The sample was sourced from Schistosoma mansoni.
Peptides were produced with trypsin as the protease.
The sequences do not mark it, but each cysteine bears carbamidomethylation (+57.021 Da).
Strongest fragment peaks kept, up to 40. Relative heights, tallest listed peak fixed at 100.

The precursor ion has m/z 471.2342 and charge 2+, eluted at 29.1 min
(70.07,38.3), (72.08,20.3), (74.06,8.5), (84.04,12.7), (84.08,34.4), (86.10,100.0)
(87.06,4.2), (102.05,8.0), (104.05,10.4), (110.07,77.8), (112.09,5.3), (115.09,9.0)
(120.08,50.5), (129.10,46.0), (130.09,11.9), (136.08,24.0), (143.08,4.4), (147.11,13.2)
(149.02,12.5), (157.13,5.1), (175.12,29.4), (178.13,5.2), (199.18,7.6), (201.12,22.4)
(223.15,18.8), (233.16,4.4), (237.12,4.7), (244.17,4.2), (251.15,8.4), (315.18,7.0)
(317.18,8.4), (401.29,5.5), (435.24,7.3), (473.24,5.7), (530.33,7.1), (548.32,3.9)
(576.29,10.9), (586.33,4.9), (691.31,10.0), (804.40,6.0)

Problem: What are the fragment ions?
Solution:
| m/z | ion |
|---|---|
| 175.12 | y1 +R |
| 576.29 | y5 |
| 691.31 | y6 +D |
| 804.40 | y7 +L |
| 251.15 | b2 +HL |
| 223.15 | a2 |
| 86.10 | imm(L/I) |
| 110.07 | imm(H) |
| 112.09 | imm(R-NH3) |

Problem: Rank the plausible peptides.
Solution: HLDASWGR, 98%

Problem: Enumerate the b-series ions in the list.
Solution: b2.

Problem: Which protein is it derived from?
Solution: Eukaryotic translation initiation factor 3 subunit E (A0A3Q0KTK9), residues 164 to 171.